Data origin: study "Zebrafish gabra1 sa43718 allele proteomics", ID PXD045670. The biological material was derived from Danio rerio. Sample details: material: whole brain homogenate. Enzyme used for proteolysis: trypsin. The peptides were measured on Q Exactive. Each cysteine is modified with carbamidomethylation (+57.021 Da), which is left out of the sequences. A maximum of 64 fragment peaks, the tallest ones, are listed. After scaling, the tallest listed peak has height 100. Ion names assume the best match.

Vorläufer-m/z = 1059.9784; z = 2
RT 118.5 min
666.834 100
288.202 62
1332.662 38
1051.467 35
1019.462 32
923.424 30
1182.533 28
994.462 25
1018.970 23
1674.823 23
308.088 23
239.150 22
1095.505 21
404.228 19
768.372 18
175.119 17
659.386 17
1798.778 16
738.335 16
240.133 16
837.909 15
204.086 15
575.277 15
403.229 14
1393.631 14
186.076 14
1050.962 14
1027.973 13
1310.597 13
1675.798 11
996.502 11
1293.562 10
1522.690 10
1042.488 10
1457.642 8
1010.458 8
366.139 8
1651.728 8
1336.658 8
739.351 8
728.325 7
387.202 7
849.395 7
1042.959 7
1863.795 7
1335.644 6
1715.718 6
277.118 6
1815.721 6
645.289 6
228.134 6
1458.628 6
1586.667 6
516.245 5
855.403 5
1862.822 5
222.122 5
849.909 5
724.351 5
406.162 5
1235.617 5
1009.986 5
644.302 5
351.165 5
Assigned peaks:
  175.119 y1
  239.150 b2-H2O
  240.133 b2-NH3
  277.118 internal FE
  288.202 y2
  387.202 b3-NH3
  403.229 y3
  404.228 b3
  406.162 internal FEE
  516.245 b4-NH3
  575.277 y5
  644.302 b5-H2O
  645.289 b5-NH3
  738.335 y6
  923.424 y8
  994.462 y9
  1027.973 precursor-CH4SO++
  1050.962 precursor-H2O++
  1051.467 precursor-NH3++
  1095.505 y10
  1182.533 y11
  1293.562 y12-NH3
  1310.597 y12
  1393.631 y13-CH4SO
  1457.642 y13
  1586.667 y14
  1651.728 y15-CH4SO
  1715.718 y15
  1798.778 y16-CH4SO
What it could be: {"QKFEEM(+15.99)QSTAGQYGDDLR": "firm, 99%"}
Error: +4.6 ppm | Share of listed intensity explained: 49% | Bonds covered: 13 of 17 | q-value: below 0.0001